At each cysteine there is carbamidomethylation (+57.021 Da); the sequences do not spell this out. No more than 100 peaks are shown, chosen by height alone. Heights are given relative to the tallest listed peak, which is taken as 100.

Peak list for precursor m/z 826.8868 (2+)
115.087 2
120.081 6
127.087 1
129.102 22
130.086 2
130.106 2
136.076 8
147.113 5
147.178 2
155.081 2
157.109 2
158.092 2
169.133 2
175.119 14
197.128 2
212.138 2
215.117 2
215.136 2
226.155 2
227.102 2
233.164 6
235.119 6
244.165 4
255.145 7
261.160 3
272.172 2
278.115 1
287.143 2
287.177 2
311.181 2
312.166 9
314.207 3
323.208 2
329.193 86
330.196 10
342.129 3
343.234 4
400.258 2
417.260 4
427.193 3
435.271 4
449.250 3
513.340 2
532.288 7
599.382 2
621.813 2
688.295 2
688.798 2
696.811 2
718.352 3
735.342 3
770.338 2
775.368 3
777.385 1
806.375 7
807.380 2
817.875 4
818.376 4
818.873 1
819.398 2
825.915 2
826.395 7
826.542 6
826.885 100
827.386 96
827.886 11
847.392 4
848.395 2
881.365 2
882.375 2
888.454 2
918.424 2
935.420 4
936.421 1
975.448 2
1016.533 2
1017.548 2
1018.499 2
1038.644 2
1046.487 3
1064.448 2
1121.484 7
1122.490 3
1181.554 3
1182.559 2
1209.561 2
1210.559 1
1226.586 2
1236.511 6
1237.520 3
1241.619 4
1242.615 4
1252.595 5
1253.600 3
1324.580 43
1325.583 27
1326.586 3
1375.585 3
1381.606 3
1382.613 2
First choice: IFRDGEEAGAYDGPR
Confidence: 0.99
Next best: -
Mods: none
Chemical formula: C71H105N21O25
Monoisotopic mass: 1651.7590 Da
Precursor error: -0.0 ppm
Explained intensity: 80%
From protein: Protein disulfide-isomerase A3 (PDIA3, P30101)
Location: 105-119
Precursor neutral mass: 1651.759 Da
Order not shown by the fragments: G5-E6
Fragment annotation:
175.119 → y1 +R
272.172 → y2 +P
329.193 → y3 +G
735.342 → y7
806.375 → y8 +A
935.420 → y9 +E
1121.484 → y11 +GE
1236.511 → y12 +D
696.811 → y13^2 +R
770.338 → y14^2 +F
261.160 → b2 +IF
417.260 → b3 +R
532.288 → b4 +D
718.352 → b6 +GE
847.392 → b7 +E
918.424 → b8 +A
975.448 → b9 +G
1046.487 → b10 +A
1209.561 → b11 +Y
1324.580 → b12 +D
1381.606 → b13 +G
157.109 → y1-H2O
158.092 → y1-NH3
255.145 → y2-NH3
311.181 → y3-H2O
312.166 → y3-NH3
427.193 → y4-NH3
1375.585 → y13-NH3
688.295 → y13-NH3^2
233.164 → a2
819.398 → a7
1018.499 → a10
1181.554 → a11
817.875 → precursor-H2O^2
826.885 → precursor^2
127.087 → internal GP-CO
155.081 → internal GP
120.081 → immonium F
136.076 → immonium Y
330.196 → y3 13C
688.798 → y13-NH3^2 13C
807.380 → y8 13C
818.376 → precursor-H2O^2 13C
818.873 → precursor-H2O^2 13C2
827.386 → precursor^2 13C
827.886 → precursor^2 13C2
848.395 → b7 13C
936.421 → y9 13C
1122.490 → y11 13C
1182.559 → a11 13C
1210.559 → b11 13C
1237.520 → y12 13C
1325.583 → b12 13C
1326.586 → b12 13C2
1382.613 → b13 13C

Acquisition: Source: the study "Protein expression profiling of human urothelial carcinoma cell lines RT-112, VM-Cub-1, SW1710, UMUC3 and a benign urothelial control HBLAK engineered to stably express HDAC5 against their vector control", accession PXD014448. Sampled organism(s): Homo sapiens. enzyme=trypsin. Instrument used: Q Exactive. Fragmentation used: HCD.